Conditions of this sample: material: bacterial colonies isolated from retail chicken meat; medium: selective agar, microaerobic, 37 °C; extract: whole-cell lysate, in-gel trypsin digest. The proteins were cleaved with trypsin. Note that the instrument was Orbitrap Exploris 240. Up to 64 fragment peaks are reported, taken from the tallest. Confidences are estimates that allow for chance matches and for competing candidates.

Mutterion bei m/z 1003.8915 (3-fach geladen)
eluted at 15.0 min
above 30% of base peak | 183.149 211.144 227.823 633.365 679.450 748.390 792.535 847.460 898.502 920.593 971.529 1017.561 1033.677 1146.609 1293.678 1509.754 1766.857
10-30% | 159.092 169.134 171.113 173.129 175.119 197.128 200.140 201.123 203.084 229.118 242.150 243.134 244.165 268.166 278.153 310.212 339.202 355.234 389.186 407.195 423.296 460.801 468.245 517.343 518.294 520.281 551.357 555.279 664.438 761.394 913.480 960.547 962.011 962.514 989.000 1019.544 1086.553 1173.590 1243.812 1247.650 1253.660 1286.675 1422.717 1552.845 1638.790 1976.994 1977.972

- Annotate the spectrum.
  278.153 y2; 407.195 y3; 520.281 y4; 633.365 y5; 748.390 y6; 847.460 y7; 960.547 y8; 1017.561 y9; 1146.609 y10; 1293.678 y11; 1422.717 y12; 1509.754 y13; 1638.790 y14; 1766.857 y16; 1976.994 y18; 989.000 y18^2; 171.113 b2; 242.150 b3; 679.450 b7; 792.535 b8; 920.593 b9; 460.801 b9^2; 1033.677 b10; 517.343 b10^2; 1243.812 b12; 389.186 y3-H2O; 183.149 internal PL-CO; 200.140 internal AK; 201.123 internal DL-CO; 211.144 internal PL; 229.118 internal DL; 243.134 internal LE; 268.166 internal PIG; 310.212 internal PLV; 339.202 internal QLP; 355.234 internal IQL; 423.296 internal PLVI; 468.245 internal PIGAE; 551.357 internal PLVIQ; 555.279 internal PIGAES; 664.438 internal PLVIQL

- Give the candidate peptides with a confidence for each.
  LGAKPLVIQLPIGAESEFEGIVDLLEMK
Probability correct: 99%

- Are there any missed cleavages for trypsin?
  None present.

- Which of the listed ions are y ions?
  y2, y3, y4, y5, y6, y7, y8, y9, y10, y11, y12, y13, y14, y16 and y18.